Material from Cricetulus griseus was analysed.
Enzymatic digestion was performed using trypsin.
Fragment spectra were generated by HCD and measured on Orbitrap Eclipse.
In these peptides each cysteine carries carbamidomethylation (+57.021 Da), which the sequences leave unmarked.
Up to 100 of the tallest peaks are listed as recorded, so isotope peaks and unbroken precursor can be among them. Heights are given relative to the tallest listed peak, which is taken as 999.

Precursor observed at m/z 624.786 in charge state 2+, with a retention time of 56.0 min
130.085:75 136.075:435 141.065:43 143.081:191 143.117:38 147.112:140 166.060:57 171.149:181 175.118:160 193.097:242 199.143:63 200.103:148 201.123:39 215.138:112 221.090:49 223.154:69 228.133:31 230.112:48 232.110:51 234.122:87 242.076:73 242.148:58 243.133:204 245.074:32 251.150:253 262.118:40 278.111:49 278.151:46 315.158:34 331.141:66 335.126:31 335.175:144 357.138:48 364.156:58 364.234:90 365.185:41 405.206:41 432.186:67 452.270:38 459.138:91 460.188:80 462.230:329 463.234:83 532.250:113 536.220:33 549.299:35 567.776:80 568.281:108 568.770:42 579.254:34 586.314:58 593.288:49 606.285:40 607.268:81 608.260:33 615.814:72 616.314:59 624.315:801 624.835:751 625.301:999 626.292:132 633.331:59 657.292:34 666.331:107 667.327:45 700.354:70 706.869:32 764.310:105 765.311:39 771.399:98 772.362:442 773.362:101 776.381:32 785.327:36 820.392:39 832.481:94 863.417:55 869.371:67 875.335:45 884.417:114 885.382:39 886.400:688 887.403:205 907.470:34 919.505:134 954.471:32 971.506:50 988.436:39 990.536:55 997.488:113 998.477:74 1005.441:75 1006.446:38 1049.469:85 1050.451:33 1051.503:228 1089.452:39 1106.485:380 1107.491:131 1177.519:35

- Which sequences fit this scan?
  AAGYNFYGTER
Match probability: 99%

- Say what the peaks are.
  136.075 imm(Y), 143.081 b2, 175.118 y1, 200.103 b3, 405.206 y3, 460.188 b5-NH3, 462.230 y4, 463.234 y4 13C, 608.260 y5-NH3, 772.362 y6, 773.362 y6 13C, 869.371 y7-NH3, 886.400 y7, 887.403 y7 13C, 1049.469 y8, 1089.452 y9-NH3, 1106.485 y9, 1107.491 y9 13C, 1177.519 y10

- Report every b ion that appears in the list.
  b2 and b3.